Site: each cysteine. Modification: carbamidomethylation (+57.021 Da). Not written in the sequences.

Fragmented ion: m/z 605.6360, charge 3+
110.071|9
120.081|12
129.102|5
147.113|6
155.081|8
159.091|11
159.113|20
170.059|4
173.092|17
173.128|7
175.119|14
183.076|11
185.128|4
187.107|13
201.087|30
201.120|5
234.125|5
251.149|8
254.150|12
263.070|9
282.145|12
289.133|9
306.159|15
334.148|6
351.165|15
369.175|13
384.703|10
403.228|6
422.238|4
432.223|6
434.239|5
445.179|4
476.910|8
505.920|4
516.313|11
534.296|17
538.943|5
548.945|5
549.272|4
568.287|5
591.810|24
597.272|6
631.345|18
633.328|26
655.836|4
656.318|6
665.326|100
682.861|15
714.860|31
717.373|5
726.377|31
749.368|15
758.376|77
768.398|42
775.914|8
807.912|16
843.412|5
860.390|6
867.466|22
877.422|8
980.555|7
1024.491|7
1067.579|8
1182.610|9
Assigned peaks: 110.071 (Imm-H) | 159.113 (int. VS-CO) | 173.092 (a_2) | 173.128 (int. SL-CO) | 175.119 (y_1) | 183.076 (b_2-H2O) | 187.107 (int. VS) | 201.087 (b_2) | 201.120 (int. SL) | 263.070 (int. M[Oxidation]D) | 282.145 (b_3-H2O) | 334.148 (int. SVM[Oxidation]) | 369.175 (b_4-H2O) | 384.703 (y_6^2) | 403.228 (y_3) | 434.239 (y_7^2) | 505.920 (y_13^3) | 516.313 (y_4) | 534.296 (y_9^2) | 538.943 (y_14^3) | 591.810 (y_10^2) | 631.345 (y_5) | 633.328 (y_11-CH4SO^2) | 656.318 (y_11-H2O^2) | 665.326 (y_11^2) | 682.861 (y_12-CH4SO^2) | 714.860 (y_12^2) | 726.377 (y_13-CH4SO^2) | 749.368 (y_13-H2O^2) | 758.376 (y_13^2) | 768.398 (y_6) | 775.914 (y_14-CH4SO^2) | 807.912 (y_14^2) | 867.466 (y_7) | 980.555 (y_8) | 1067.579 (y_9) | 1182.610 (y_10)
Peptide: EAVSVM[Oxidation]DSLVHDILDR
ID confidence: very high, 99%
Modifications: oxidation on M6; Bond coverage: 13 of 15; Residues whose order the peaks leave open: E1-A2, L14-D15

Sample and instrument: The sample: run type: standard; material: synthetic tryptic peptide pool. Instrument: Orbitrap Fusion ETD (fragmentation by HCD). Material: synthetic peptides.